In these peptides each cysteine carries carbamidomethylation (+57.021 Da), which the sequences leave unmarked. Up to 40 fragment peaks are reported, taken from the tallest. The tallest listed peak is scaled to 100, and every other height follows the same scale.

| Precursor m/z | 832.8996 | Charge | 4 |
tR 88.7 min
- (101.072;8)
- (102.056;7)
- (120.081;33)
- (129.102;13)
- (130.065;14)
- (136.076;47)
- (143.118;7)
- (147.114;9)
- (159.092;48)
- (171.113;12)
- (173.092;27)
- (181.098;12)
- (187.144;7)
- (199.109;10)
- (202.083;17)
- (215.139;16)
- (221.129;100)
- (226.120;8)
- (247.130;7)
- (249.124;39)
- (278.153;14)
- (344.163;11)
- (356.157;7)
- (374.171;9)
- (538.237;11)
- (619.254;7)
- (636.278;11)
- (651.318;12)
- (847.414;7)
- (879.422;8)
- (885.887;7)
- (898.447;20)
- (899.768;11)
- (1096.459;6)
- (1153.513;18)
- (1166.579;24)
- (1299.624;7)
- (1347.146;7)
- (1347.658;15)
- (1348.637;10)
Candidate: TFSNWPTYPQLYHKGELLGGCDIIMEMK
Confidence: fairly high, 90%
Modifications: only the fixed ones
Mass error: -2.2 ppm
Matched intensity: 79%
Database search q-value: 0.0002
Source protein: Thioredoxin domain-containing protein (AXG93_17s1020, A0A176VHX6)
Protein's organism: Marchantia polymorpha
Fragment ions:
mz,ion
221.129,a2
159.092,imm(W)
136.076,imm(Y)
249.124,b2
120.081,imm(F)
1166.579,y20(2+)
898.447,y23(3+)
1153.513,y10
202.083,int. SN
1347.658,y23(2+) M+1
278.153,y2
129.102,y1-18
651.318,y5
171.113,int. LG
181.098,int. PT-18
538.237,y4
636.278,b5
199.109,int. PT
147.114,y1
101.072,imm(Q)
879.422,y7
226.120,int. PQ
619.254,b5-17
847.414,y15(2+)
102.056,imm(E)
1347.146,y23(2+)
143.118,int. LG-28

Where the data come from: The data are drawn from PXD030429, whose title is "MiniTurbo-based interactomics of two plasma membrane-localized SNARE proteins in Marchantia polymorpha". Sample organism: Marchantia polymorpha. Protein digestion was performed with trypsin. The measurements used Q Exactive as the mass spectrometer and HCD for fragmentation.